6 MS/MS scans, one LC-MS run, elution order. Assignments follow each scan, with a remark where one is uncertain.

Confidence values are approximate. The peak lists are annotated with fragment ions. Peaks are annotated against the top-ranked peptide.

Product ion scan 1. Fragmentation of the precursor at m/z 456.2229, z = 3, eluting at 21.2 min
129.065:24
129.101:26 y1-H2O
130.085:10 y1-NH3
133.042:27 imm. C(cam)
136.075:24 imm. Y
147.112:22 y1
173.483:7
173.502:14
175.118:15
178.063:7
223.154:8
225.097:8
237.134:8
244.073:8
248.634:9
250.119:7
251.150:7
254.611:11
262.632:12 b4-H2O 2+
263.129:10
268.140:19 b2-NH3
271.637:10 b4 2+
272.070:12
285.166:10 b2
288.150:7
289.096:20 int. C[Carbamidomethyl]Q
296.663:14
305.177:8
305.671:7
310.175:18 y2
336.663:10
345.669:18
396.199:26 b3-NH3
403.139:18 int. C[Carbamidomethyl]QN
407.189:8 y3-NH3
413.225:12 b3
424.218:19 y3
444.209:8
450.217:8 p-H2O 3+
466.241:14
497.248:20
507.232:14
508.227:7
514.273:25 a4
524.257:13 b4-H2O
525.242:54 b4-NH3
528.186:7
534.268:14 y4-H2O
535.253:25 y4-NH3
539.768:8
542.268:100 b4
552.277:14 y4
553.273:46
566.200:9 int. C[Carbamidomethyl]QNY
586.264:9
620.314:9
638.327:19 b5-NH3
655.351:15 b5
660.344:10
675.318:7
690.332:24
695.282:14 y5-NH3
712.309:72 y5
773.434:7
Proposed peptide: QRQEIC[Carbamidomethyl]QNYK
How sure: secure, 99%

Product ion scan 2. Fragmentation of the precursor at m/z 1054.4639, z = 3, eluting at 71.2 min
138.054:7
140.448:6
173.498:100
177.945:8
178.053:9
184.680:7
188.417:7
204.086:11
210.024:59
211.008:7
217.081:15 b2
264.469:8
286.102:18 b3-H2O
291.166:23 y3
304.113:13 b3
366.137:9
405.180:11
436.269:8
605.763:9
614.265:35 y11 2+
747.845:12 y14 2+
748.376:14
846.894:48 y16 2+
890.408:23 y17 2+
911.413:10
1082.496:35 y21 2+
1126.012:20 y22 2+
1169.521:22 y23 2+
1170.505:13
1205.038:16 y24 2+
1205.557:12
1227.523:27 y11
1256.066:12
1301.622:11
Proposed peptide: TDSFSNTASSPDATSPTGPLPSDQHQEDSGK
How sure: probable, 90%

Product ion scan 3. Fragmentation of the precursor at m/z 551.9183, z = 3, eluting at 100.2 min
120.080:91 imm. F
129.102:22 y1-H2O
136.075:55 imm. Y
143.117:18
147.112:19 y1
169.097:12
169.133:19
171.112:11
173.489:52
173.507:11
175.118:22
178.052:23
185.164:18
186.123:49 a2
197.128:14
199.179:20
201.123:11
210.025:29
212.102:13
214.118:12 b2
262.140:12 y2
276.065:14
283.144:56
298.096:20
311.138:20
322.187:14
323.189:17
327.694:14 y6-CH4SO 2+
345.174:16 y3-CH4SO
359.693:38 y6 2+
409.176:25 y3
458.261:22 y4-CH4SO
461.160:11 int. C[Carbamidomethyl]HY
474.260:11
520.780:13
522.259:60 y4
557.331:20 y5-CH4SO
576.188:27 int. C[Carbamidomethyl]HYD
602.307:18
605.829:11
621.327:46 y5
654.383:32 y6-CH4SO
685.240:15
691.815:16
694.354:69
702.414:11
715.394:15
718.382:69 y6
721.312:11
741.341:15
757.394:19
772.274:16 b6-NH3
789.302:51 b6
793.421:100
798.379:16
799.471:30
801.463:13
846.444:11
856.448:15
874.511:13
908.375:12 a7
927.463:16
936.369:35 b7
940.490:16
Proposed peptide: NVC[Carbamidomethyl]HYDFPVLM[Oxidation]DK
How sure: secure, 99%

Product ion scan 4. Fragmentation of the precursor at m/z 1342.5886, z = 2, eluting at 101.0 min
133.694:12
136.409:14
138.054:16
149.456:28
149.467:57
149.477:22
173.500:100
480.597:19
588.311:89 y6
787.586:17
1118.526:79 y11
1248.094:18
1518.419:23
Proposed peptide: EGADSLGVQGTEYGSDPGDNFPGTTGR
How sure: uncertain, 60%
Lower-ranked matches: something else, uncertain, 40%

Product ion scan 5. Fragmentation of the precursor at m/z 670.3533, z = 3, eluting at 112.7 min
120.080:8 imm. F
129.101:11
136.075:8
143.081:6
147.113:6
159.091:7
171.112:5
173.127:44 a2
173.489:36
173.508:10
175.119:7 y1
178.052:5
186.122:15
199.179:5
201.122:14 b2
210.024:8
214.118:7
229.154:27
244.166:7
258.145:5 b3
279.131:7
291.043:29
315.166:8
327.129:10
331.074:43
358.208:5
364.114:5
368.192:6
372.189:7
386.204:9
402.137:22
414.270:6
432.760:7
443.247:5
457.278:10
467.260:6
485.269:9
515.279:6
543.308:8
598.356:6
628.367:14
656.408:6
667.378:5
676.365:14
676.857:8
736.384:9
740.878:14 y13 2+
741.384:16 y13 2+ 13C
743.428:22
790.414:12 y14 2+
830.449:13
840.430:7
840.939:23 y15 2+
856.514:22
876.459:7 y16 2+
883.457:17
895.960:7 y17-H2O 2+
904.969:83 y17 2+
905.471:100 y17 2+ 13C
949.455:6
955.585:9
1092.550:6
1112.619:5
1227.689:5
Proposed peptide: TVGATVEFTVGDRPVTGFR
How sure: probable, 90%

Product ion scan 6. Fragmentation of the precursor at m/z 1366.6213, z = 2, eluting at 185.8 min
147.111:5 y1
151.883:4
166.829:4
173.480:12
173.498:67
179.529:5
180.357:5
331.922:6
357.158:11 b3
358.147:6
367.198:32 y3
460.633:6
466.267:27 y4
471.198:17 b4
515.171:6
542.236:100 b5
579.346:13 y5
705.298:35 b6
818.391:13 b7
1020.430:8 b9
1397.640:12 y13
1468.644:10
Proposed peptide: [Acetyl]-AGWNAYIDSLMADGTC[Carbamidomethyl]QDAAIVGYK
How sure: probable, 90%

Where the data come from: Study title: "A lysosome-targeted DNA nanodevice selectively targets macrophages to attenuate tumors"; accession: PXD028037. Organism(s): Mus musculus. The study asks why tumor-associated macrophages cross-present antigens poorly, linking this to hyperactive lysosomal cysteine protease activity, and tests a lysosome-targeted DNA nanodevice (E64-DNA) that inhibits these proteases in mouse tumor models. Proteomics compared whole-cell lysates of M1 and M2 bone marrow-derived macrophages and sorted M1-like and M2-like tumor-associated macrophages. Protease used: trypsin. The peptide ions were fragmented by HCD; the mass spectrometer was Orbitrap Fusion Lumos.